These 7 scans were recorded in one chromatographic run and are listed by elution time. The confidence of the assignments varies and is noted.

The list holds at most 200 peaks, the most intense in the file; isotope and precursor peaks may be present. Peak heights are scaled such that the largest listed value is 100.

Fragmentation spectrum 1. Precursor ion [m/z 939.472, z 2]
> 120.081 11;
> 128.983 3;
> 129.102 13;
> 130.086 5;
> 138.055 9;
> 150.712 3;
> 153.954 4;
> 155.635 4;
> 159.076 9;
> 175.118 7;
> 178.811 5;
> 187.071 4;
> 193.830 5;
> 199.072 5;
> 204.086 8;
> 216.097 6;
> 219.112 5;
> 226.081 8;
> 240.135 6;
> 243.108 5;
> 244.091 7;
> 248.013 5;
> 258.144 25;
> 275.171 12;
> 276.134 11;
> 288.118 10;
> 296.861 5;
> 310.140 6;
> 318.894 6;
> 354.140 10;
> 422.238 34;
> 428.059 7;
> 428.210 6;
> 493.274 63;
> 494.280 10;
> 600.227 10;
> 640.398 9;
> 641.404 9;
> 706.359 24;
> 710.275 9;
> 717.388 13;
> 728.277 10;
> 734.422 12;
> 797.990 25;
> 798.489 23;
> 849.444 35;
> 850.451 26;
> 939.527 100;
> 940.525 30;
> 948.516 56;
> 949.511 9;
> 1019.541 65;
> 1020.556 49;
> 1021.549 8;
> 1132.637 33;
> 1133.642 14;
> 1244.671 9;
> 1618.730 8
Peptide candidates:
1. TGESQNQLAVDQIAFQK selected as M+1	0.90
Backbone bonds with an ion: 10 of 16; Protein's organism: Homo sapiens
Marked peaks:
120.081: imm. F
129.102: y1-18
130.086: y1-17
159.076: b2
187.071: GE internal
216.097: SQ internal
219.112: AF internal
243.108: QN internal
244.091: DQ internal
258.144: y2-17
275.171: y2
276.134: FQ internal
288.118: b3
422.238: y3
428.210: DQIA internal
493.274: y4
494.280: y4 isotope
600.227: b6-17
717.388: y6-17
728.277: b7-17
734.422: y6
849.444: y7
850.451: y7 isotope
948.516: y8
949.511: y8 isotope
1019.541: y9
1132.637: y10
1133.642: y10 isotope

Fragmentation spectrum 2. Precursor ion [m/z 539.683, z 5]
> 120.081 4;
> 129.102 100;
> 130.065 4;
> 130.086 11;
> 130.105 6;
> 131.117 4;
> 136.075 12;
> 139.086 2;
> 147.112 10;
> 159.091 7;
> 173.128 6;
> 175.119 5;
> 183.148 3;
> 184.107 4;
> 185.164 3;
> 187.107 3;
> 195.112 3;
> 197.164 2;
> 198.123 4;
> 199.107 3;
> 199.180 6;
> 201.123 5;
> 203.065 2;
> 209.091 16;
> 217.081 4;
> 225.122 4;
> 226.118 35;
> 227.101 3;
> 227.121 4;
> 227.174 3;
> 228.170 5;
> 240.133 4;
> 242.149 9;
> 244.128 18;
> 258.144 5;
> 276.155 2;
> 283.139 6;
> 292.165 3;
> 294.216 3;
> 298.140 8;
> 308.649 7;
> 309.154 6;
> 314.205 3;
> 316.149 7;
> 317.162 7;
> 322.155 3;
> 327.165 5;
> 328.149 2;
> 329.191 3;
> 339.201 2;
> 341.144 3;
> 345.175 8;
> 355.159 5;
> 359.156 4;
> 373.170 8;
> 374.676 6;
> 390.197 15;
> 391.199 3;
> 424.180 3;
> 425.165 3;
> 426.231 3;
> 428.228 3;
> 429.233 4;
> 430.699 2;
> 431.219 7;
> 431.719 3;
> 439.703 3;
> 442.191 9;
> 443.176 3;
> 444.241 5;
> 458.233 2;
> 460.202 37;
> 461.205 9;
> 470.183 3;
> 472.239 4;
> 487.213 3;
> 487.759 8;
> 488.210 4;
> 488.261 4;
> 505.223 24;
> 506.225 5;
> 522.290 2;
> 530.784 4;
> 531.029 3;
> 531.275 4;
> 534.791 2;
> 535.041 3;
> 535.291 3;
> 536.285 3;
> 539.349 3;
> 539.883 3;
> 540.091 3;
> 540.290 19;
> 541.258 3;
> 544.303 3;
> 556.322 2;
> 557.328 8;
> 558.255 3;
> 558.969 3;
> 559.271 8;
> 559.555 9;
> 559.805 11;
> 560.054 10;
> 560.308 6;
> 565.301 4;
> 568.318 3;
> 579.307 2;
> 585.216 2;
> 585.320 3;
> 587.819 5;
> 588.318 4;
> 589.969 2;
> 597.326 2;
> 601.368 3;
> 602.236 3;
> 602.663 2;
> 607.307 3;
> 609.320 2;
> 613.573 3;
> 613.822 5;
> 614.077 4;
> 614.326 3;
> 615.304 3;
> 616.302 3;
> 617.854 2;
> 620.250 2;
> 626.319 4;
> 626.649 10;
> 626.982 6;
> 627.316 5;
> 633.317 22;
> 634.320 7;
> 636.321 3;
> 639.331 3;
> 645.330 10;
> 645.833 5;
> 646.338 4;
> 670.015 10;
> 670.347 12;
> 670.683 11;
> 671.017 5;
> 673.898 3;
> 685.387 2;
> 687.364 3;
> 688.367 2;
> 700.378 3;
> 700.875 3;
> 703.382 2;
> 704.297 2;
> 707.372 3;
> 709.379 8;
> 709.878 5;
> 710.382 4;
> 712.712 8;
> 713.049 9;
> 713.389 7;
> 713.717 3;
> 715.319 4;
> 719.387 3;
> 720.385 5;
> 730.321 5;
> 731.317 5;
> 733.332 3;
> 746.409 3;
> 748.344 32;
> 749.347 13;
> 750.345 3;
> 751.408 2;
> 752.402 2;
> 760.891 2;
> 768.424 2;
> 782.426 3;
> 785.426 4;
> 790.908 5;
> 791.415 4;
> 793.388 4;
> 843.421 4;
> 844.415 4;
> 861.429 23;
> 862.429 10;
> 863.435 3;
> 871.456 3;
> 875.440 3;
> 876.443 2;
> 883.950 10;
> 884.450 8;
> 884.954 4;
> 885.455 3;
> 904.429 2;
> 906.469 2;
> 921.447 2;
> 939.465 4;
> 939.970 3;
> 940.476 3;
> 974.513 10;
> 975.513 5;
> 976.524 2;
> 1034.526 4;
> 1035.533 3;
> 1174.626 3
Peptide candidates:
1. DKTDVKIQWYKDSLLLDKDNEK	0.99
Backbone bonds with an ion: 19 of 21; Protein's organism: Homo sapiens
Marked peaks:
129.102: y1-18
130.086: y1-17
130.105: y1-18 isotope
136.075: imm. Y
147.112: y1
159.091: imm. W
173.128: SL-28 internal
199.180: LL-28 internal
201.123: SL internal
203.065: DS internal
217.081: TD internal
226.118: b2-18
227.101: b2-17
227.121: b2-18 isotope
227.174: LL internal
228.170: VK internal
242.149: IQ internal
244.128: b2
258.144: y2-18
276.155: y2
292.165: YK internal
298.140: TDV-18 internal
308.649: y5-17(2+)
314.205: SLL internal
316.149: TDV internal
317.162: y5(2+)
327.165: b3-18
328.149: b3-17
345.175: b3
359.156: DKD internal
373.170: y3-17
374.676: y6(2+)
390.197: y3
391.199: y3 isotope
428.228: IQW internal
429.233: DSLL internal
431.219: y7(2+)
431.719: y7(2+) isotope
442.191: b4-18
443.176: b4-17
444.241: KTDV internal
460.202: b4
461.205: b4 isotope
472.239: LDKD internal
487.213: y4-18
487.759: y8(2+)
488.261: y8(2+) isotope
505.223: y4
506.225: y4 isotope
531.275: a5
535.291: y9-18(2+)
544.303: y9(2+)
556.322: KIQW internal
559.271: b5
579.307: y10-17(2+)
587.819: y10(2+)
588.318: y10(2+) isotope
615.304: y5-18
633.317: y5
634.320: y5 isotope
636.321: y11-18(2+)
639.331: b10(2+)
645.330: y11(2+)
645.833: y11(2+) isotope
646.338: y11(2+) 2nd isotope
670.015: y16(3+)
670.347: y16(3+) isotope
670.683: y16(3+) 2nd isotope
671.017: y16(3+) 3rd isotope
687.364: b6
688.367: b6 isotope
700.378: y12-18(2+)
700.875: y12-18(2+) isotope
709.379: y12(2+)
709.878: y12(2+) isotope
710.382: y12(2+) 2nd isotope
712.712: y17(3+)
713.049: y17(3+) isotope
713.389: y17(3+) 2nd isotope
748.344: y6
749.347: y6 isotope
750.345: y6 2nd isotope
760.891: b12(2+)
790.908: y13(2+)
791.415: y13(2+) isotope
843.421: y7-18
861.429: y7
862.429: y7 isotope
863.435: y7 2nd isotope
875.440: y14-17(2+)
883.950: y14(2+)
884.450: y14(2+) isotope
884.954: y14(2+) 2nd isotope
885.455: y14(2+) 3rd isotope
939.465: y15-17(2+)
939.970: y15-17(2+) isotope
940.476: y15-17(2+) 2nd isotope
974.513: y8
975.513: y8 isotope
976.524: y8 2nd isotope
1174.626: y10

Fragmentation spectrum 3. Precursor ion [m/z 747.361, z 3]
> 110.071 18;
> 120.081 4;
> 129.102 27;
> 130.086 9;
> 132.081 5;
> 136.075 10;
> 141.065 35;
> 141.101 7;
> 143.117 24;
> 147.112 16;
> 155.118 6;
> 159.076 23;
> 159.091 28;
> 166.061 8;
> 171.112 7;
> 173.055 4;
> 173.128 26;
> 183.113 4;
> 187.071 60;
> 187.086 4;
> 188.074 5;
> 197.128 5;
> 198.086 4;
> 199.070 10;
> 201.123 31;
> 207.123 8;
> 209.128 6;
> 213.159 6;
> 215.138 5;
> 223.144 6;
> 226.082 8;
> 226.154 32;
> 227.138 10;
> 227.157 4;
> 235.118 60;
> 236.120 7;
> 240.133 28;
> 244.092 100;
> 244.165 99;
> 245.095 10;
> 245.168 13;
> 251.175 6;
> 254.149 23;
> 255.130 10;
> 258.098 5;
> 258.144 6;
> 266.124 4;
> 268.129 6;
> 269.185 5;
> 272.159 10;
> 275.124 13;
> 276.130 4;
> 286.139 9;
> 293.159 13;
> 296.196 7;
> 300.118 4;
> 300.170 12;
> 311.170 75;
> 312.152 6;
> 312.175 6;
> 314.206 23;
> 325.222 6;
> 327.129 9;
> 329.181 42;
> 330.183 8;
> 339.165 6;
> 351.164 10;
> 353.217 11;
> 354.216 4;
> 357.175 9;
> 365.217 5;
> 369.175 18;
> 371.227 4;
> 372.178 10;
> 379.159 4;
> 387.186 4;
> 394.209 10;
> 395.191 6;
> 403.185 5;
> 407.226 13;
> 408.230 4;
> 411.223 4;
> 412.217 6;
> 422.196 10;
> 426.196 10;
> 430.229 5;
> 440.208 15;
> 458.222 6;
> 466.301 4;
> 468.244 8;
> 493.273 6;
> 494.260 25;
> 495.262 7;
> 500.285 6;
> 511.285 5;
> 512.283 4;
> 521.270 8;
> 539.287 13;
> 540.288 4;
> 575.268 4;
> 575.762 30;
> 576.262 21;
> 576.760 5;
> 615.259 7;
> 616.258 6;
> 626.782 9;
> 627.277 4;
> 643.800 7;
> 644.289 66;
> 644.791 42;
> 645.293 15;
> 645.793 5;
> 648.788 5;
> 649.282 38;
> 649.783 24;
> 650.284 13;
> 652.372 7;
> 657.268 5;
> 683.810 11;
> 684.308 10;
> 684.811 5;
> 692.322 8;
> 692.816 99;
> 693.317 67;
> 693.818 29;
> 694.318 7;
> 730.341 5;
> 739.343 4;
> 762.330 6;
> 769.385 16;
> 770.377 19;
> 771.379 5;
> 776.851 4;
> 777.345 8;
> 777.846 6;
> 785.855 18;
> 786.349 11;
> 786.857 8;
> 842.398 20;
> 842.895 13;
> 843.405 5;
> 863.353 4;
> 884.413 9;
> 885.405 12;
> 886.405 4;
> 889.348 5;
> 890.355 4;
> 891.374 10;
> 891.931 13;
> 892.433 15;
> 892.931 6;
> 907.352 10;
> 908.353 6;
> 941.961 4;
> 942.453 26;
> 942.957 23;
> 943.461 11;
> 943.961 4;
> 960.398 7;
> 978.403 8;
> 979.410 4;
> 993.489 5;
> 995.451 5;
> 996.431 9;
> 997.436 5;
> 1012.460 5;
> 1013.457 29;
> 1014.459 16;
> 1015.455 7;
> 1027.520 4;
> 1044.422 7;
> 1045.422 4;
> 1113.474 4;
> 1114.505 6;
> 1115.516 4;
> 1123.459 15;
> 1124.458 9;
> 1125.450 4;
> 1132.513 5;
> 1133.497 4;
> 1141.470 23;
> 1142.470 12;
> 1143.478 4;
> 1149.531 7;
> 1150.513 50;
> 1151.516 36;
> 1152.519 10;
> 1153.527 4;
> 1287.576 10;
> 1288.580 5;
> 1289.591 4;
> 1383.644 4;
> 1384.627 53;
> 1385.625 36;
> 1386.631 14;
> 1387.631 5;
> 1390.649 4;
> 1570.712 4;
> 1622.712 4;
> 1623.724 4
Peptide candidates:
1. ADGLTVLWPHHQ(deam)DFQSYPK	0.70
2. ADGLTVLWPHHQDFQ(deam)SYPK	0.25
Protein's organism: Homo sapiens
Marked peaks (top candidate):
110.071: imm. H
120.081: imm. F
129.102: y1-18
130.086: y1-17
136.075: imm. Y
143.117: GL-28 internal
147.112: y1
159.076: a2
159.091: imm. W
171.112: GL internal
173.055: DG internal
173.128: TV-28 internal
183.113: TV-18 internal
187.071: b2
188.074: b2 isotope
197.128: LT-18 internal
201.123: TV internal
207.123: PH-28 internal
213.159: VL internal
215.138: LT internal
226.082: b3-18
226.154: y2-18
227.138: y2-17
227.157: y2-18 isotope
235.118: PH internal
236.120: PH internal isotope
244.092: b3
244.165: y2
245.095: b3 isotope
245.168: y2 isotope
254.149: GLT-18 internal
272.159: GLT internal
275.124: HH internal
276.130: HH internal isotope
286.139: DGL internal
296.196: LTV-18 internal
300.170: LW internal
314.206: LTV internal
329.181: a4
330.183: a4 isotope
339.165: b4-18
357.175: b4
371.227: GLTV internal
372.178: PHH internal
379.159: QSY internal
387.186: DGLT internal
407.226: y3
408.230: y3 isotope
430.229: a5
440.208: b5-18
458.222: b5
494.260: y4
495.262: y4 isotope
500.285: TVLW internal
575.762: y9(2+)
576.262: y9(2+) isotope
576.760: y9(2+) 2nd isotope
644.289: y10(2+)
644.791: y10(2+) isotope
645.293: y10(2+) 2nd isotope
645.793: y10(2+) 3rd isotope
683.810: y11-18(2+)
684.308: y11-18(2+) isotope
684.811: y11-18(2+) 2nd isotope
692.816: y11(2+)
693.317: y11(2+) isotope
693.818: y11(2+) 2nd isotope
694.318: y11(2+) 3rd isotope
769.385: y6
776.851: y12-18(2+)
777.345: y12-17(2+)
777.846: y12-17(2+) isotope
785.855: y12(2+)
842.398: y13(2+)
842.895: y13(2+) isotope
884.413: y7
891.931: y14(2+)
892.433: y14(2+) isotope
892.931: y14(2+) 2nd isotope
942.453: y15(2+)
942.957: y15(2+) isotope
943.461: y15(2+) 2nd isotope
943.961: y15(2+) 3rd isotope
995.451: y8-18
996.431: y8-17
997.436: y8-17 isotope
1013.457: y8
1014.459: y8 isotope
1015.455: y8 2nd isotope
1133.497: y9-17
1150.513: y9
1151.516: y9 isotope
1152.519: y9 2nd isotope
1153.527: y9 3rd isotope
1287.576: y10
1288.580: y10 isotope
1289.591: y10 2nd isotope
1384.627: y11
1385.625: y11 isotope
1386.631: y11 2nd isotope
1387.631: y11 3rd isotope
1570.712: y12

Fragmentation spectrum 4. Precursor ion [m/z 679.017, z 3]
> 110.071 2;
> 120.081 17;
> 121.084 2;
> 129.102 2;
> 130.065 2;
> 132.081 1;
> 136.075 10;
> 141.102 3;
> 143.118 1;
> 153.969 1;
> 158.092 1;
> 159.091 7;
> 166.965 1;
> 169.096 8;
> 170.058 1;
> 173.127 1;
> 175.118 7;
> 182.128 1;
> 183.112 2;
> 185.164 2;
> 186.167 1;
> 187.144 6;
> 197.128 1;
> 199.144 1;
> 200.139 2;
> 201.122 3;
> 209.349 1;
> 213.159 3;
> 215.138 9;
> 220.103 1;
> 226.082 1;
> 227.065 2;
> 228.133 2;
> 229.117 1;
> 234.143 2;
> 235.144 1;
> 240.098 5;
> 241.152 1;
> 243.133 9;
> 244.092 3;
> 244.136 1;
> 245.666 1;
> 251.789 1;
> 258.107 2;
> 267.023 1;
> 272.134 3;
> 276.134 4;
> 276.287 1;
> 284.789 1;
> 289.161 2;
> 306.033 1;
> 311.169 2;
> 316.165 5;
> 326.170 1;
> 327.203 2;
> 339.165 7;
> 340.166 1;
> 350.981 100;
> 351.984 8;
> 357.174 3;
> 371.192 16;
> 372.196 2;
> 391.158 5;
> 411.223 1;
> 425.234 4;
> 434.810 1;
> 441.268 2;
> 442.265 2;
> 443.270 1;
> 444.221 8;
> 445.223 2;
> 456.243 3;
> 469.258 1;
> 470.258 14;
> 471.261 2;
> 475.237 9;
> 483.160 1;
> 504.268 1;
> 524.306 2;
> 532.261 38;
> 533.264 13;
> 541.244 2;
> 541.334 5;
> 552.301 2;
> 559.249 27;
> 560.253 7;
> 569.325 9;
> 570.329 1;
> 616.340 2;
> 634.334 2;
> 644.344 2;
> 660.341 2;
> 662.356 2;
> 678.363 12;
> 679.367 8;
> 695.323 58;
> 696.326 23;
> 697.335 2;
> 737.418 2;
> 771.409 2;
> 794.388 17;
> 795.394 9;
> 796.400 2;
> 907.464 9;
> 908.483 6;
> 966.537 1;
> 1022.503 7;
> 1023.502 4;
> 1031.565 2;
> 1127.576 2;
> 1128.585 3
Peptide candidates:
1. LEQVVPAFQDLVYGWNR selected as M+1	0.90
Backbone bonds with an ion: 13 of 16; Protein's organism: Homo sapiens
Marked peaks:
120.081: imm. F
121.084: imm. F isotope
136.075: imm. Y
141.102: PA-28 internal
158.092: y1-17
159.091: imm. W
169.096: PA internal
175.118: y1
185.164: LV-28 internal
197.128: VP internal
199.144: VV internal
200.139: QV-28 internal
201.122: DL-28 internal
213.159: LV internal
215.138: a2
228.133: QV internal
229.117: DL internal
240.098: EQ-18 internal
243.133: b2
244.092: QD internal
244.136: b2 isotope
258.107: EQ internal
272.134: y2-17
276.134: FQ internal
289.161: y2
316.165: PAF internal
327.203: QVV internal
339.165: EQV-18 internal
340.166: EQV-18 internal isotope
357.174: EQV internal
371.192: b3
372.196: b3 isotope
391.158: FQD internal
442.265: a4
443.270: a4 isotope
444.221: PAFQ internal
445.223: PAFQ internal isotope
456.243: EQVV internal
470.258: b4
471.261: b4 isotope
475.237: y3
532.261: y4
533.264: y4 isotope
541.334: a5
552.301: b5-17
559.249: PAFQD internal
560.253: PAFQD internal isotope
569.325: b5
570.329: b5 isotope
695.323: y5
696.326: y5 isotope
697.335: y5 2nd isotope
737.418: b7
794.388: y6
795.394: y6 isotope
796.400: y6 2nd isotope
1022.503: y8
1023.502: y8 isotope
1127.576: b10
1128.585: b10 isotope

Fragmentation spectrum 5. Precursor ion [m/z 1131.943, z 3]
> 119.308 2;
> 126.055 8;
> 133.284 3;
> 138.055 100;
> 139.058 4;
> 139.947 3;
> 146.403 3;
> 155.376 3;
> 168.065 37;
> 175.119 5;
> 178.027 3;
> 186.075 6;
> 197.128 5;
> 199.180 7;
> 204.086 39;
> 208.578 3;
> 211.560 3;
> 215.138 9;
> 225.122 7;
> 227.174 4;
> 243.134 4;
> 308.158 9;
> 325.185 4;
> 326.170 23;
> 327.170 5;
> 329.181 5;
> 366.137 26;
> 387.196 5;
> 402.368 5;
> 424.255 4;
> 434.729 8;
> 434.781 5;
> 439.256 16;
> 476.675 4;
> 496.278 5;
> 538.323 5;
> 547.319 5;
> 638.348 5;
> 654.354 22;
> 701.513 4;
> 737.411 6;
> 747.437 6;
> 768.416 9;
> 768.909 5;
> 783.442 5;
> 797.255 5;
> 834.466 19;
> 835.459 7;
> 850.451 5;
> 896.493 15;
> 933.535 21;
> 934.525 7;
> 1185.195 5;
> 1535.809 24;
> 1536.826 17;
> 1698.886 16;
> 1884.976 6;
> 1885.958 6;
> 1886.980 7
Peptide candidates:
1. ELTIVAGAVSNQLLVWYPATALADNKPVAPDR selected as M+1	0.90
Backbone bonds with an ion: 8 of 31; Protein's organism: Homo sapiens
Marked peaks:
175.119: y1
215.138: a2
225.122: b2-18
243.134: b2
326.170: b3-18
327.170: b3-18 isotope
387.196: y3
439.256: b4-18
538.323: b5-18
654.354: y6
737.411: b8-18
768.416: y15(2+)
896.493: y8
1535.809: y15
1536.826: y15 isotope
1698.886: y16
1884.976: y17

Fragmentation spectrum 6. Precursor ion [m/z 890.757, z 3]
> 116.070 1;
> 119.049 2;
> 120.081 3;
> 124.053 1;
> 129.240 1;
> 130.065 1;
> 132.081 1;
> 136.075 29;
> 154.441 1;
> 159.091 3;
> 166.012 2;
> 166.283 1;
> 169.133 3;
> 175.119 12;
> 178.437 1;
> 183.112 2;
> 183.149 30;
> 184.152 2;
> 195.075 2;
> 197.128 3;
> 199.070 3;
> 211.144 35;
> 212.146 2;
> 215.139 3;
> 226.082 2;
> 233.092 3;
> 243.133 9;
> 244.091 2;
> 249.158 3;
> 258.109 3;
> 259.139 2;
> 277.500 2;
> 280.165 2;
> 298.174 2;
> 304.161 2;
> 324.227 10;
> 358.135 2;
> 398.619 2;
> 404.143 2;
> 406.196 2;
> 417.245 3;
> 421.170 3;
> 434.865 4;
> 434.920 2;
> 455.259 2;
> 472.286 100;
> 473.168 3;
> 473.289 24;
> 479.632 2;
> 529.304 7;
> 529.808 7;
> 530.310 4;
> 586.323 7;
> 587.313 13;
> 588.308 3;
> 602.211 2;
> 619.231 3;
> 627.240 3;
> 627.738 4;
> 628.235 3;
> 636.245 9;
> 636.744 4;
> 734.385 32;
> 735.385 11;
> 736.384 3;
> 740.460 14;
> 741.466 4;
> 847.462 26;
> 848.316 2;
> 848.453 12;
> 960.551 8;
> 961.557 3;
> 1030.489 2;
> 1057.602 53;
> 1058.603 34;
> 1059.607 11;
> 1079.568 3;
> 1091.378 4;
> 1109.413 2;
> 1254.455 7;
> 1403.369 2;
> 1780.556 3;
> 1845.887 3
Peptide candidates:
1. QEYSENNENYIEVPLIFDPVTR selected as M+1	0.75
2. QEYSENNEN(deam)YIEVPLIFDPVTR	0.05
Marked peaks (top candidate):
120.081: imm. F
136.075: imm. Y
169.133: VP-28 internal
175.119: y1
183.149: PL-28 internal
184.152: PL-28 internal isotope
197.128: VP internal
211.144: PL internal
212.146: PL internal isotope
215.139: IE-28 internal
226.082: EN-18 internal
243.133: IE internal
244.091: EN internal
258.109: b2
259.139: y2-17
280.165: PVT-18 internal
298.174: PVT internal
324.227: PLI internal
358.135: ENN internal
404.143: b3-17
406.196: YIE internal
421.170: b3
455.259: y4-17
472.286: y4
473.289: y4 isotope
529.304: y9(2+)
529.808: y9(2+) isotope
530.310: y9(2+) 2nd isotope
586.323: PLIFD internal
587.313: y5
619.231: b5-18
734.385: y6
735.385: y6 isotope
736.384: y6 2nd isotope
847.462: y7
960.551: y8
961.557: y8 isotope
1057.602: y9
1058.603: y9 isotope
1059.607: y9 2nd isotope
1091.378: b9-17
1254.455: b10-17

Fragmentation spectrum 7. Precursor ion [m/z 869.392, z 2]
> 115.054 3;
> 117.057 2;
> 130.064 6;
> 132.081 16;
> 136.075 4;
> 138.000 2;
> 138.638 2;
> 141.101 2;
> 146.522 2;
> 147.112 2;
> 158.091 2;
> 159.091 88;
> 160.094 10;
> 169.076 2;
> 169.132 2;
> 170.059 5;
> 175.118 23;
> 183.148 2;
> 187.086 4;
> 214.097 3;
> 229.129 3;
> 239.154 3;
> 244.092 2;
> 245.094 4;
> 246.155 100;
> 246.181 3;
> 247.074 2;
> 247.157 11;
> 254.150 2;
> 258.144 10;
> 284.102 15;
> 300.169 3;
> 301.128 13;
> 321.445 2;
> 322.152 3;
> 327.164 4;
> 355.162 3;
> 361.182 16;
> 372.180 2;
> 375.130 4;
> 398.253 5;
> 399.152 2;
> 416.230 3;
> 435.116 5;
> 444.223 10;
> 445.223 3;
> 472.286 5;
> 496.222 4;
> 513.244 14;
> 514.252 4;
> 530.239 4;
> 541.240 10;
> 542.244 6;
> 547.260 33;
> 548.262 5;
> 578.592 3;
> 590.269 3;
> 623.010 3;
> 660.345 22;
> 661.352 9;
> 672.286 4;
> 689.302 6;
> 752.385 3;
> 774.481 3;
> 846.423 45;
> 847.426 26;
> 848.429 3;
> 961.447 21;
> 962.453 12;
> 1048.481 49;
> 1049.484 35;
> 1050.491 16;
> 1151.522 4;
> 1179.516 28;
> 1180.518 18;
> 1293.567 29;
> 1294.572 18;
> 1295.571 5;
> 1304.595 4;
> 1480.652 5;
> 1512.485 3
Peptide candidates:
1. SGLWNMSDWIWDAR selected as M+1	0.90
Backbone bonds with an ion: 11 of 13; Protein's organism: Homo sapiens
Marked peaks:
158.091: y1-17
159.091: imm. W
160.094: imm. W isotope
175.118: y1
229.129: y2-17
246.155: y2
247.157: y2 isotope
258.144: b3
300.169: LW internal
301.128: WN internal
361.182: y3
416.230: a4
444.223: b4
445.223: b4 isotope
530.239: y4-17
541.240: b5-17
542.244: b5-17 isotope
547.260: y4
548.262: y4 isotope
590.269: y9(2+)
660.345: y5
661.352: y5 isotope
689.302: b6
846.423: y6
847.426: y6 isotope
848.429: y6 2nd isotope
961.447: y7
962.453: y7 isotope
1048.481: y8
1049.484: y8 isotope
1050.491: y8 2nd isotope
1179.516: y9
1180.518: y9 isotope
1293.567: y10
1294.572: y10 isotope
1295.571: y10 2nd isotope

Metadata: This sample is of Homo sapiens origin. Digestion protease: trypsin. The data were collected using HCD fragmentation.